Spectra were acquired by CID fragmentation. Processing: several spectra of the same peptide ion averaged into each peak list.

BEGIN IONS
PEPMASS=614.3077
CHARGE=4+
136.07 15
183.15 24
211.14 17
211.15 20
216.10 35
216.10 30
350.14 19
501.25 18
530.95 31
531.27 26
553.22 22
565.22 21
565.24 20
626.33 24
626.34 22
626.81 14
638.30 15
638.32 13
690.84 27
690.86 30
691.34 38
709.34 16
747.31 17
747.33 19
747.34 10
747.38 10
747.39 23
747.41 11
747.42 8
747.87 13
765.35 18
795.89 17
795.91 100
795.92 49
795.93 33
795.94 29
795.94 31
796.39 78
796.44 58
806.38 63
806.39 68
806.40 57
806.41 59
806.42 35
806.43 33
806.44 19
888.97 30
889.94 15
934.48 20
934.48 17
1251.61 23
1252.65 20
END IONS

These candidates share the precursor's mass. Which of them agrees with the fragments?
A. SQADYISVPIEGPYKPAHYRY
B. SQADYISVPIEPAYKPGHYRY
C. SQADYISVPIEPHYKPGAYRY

Option A, SQADYISVPIEGPYKPAHYRY. The matched b and y ions number 15 for A, 12 for B and 11 for C.

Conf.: 0.99
Fragment ions: 136.07 imm(Y) | 216.10 b2 | 350.14 int ADY | 501.25 y3 | 530.95 y13(3+) | 565.22 b5 | 626.33 y10(2+) | 638.30 y4 | 690.84 y11(2+) | 691.34 y11(2+) isotope | 709.34 y5 | 747.33 b7-H2O | 747.38 y12(2+) | 765.35 b7 | 795.91 y13(2+) | 806.40 y6 | 888.97 y15(2+) | 934.48 y7 | 1251.61 y10